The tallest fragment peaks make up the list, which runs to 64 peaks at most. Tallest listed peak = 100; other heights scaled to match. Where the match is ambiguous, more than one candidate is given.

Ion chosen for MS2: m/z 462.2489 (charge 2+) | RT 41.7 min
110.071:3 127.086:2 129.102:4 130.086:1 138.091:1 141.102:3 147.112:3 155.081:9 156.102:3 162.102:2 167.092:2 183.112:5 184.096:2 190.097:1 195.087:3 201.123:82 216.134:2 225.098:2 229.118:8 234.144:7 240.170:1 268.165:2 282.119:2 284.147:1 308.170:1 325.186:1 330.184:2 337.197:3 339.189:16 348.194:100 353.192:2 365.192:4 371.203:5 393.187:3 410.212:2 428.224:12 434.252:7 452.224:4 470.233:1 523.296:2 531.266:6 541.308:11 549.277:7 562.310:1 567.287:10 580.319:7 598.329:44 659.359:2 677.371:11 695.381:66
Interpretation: DLPGLGHSK
Conf.: 99%
Other contenders: none close
Modifications: none | Calculated monoisotopic mass: 922.4872 Da | Error: -4.3 ppm | Share of listed intensity explained: 88% | Cleavages seen: 7 of 8 | Protein's organism: Homo sapiens | Order taken from the database: D1-L2
What each peak is: imm(H) = 110.07 | int. PG-CO = 127.09 | y1-H2O+ = 129.10 | y1-NH3+ = 130.09 | y1+ = 147.11 | int. PG = 155.08 | int. GH-CO = 167.09 | int. GH = 195.09 | a2+ = 201.12 | y2-H2O+ = 216.13 | int. HS = 225.10 | b2+ = 229.12 | y2+ = 234.14 | int. LPG = 268.17 | int. GHS = 282.12 | int. LGH = 308.17 | int. PGLG = 325.19 | y7-H2O++ = 339.19 | y7++ = 348.19 | y3-H2O+ = 353.19 | int. GLGH = 365.19 | y3+ = 371.20 | y4-H2O+ = 410.21 | y4+ = 428.22 | y5-H2O+ = 523.30 | y5+ = 541.31 | int. PGLGHS = 549.28 | y6-H2O+ = 580.32 | y6+ = 598.33 | y7-H2O+ = 677.37 | y7+ = 695.38

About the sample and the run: Material from Homo sapiens was analysed. Frag. method: HCD.